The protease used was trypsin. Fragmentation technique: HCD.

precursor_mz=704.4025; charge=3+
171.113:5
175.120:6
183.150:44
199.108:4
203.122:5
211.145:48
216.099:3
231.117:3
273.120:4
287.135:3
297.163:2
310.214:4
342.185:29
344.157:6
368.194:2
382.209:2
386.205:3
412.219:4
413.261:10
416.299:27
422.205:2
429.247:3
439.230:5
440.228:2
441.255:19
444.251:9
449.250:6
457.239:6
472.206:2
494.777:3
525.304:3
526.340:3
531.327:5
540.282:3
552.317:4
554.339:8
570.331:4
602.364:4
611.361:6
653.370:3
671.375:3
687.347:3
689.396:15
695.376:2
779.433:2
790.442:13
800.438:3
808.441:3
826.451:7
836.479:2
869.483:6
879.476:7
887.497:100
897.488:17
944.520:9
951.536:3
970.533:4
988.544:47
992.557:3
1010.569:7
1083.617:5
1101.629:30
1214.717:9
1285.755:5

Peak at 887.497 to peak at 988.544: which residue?
The step is 101.047; threonine (T) has residue mass 101.048 and matches it.

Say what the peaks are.
y1 at 175.120, y3 at 416.299, y4 at 531.327, y5 at 602.364, y6 at 689.396, y7 at 790.442, y8 at 887.497, y8++ at 444.251, y9 at 988.544, y9++ at 494.777, y10 at 1101.629, y11 at 1214.717, y12 at 1285.755, y15++ at 779.433, b2 at 211.145, b3 at 342.185, b4 at 441.255, b5 at 554.339, b6 at 611.361, b8 at 826.451, b9 at 897.488, b10 at 1010.569, y8-H2O at 869.483, y9-H2O at 970.533, y10-H2O at 1083.617, b8-H2O at 808.441, b9-H2O at 879.476, b10-H2O at 992.557, a2 at 183.150, a4 at 413.261, a5 at 526.340, internal-LG at 171.113, internal-TP at 199.108, internal-MV-CO at 203.122, internal-SQ at 216.099, internal-MV at 231.117, internal-GSQ at 273.120, internal-SQA at 287.135, internal-GSQA at 344.157, internal-LGSQ at 386.205, internal-PTSAD at 472.206

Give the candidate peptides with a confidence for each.
PLMVLGSQALLTPTSADKLR 99%

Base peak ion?
The m/z 887.497 peak is y8, meaning the last 8 residues (PTSADKLR), charge 1+.

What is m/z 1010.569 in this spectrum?
The identity of the m/z 1010.569 peak is b10: the first 10 residues (PLMVLGSQAL), charge 1+.

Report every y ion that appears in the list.
y1, y3, y4, y5, y6, y7, y8, y9, y10, y11, y12 and y15.